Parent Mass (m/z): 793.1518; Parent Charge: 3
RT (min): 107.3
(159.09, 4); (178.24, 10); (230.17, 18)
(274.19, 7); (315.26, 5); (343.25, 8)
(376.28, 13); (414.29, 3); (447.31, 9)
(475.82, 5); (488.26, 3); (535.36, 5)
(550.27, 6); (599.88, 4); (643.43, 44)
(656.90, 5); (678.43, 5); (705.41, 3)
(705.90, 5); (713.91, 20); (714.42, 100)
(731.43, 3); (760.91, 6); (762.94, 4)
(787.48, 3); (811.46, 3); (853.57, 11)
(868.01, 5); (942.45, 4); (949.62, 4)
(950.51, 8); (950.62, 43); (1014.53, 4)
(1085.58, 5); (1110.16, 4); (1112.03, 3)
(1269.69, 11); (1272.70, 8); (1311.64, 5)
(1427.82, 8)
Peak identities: 230.17 intact tag, 315.26 a1, 343.25 b1, 376.28 y1, 414.29 b2, 447.31 y2, 475.82 y7 2+, 535.36 b6 2+, 599.88 b7 2+, 643.43 y4, 656.90 b8 2+, 705.41 b9-H2O 2+, 705.90 b9-NH3 2+, 714.42 b9 2+, 762.94 b10 2+, 787.48 p-NH3 3+, 811.46 b11 2+, 853.57 y6, 868.01 b12 2+, 950.62 y7, 1427.82 b9
Likeliest peptide: (+229.16)-IANALK(+229.16)ENDPPIPVAK(+229.16)
Probability: 0.99
PTMs: a TMT 6/10/11-plex tag on the N-terminus, a TMT 6/10/11-plex tag on K6 and a TMT 6/10/11-plex tag on K16; Molecular formula: C100[13C]12H188N23[15N]3O29; Share of listed intensity explained: 71%; Bonds covered: 11 of 15; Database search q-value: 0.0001; Organism: Felis catus; Neutral mass: 2376.434 Da; Residues the ladder does not order: N3-K6, P13-V14

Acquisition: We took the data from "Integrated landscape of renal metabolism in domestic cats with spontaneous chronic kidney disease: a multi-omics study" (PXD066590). The analysed material came from Felis catus. Sample conditions: material: kidney medulla. The digest was prepared with trypsin. Run on Orbitrap Fusion Lumos.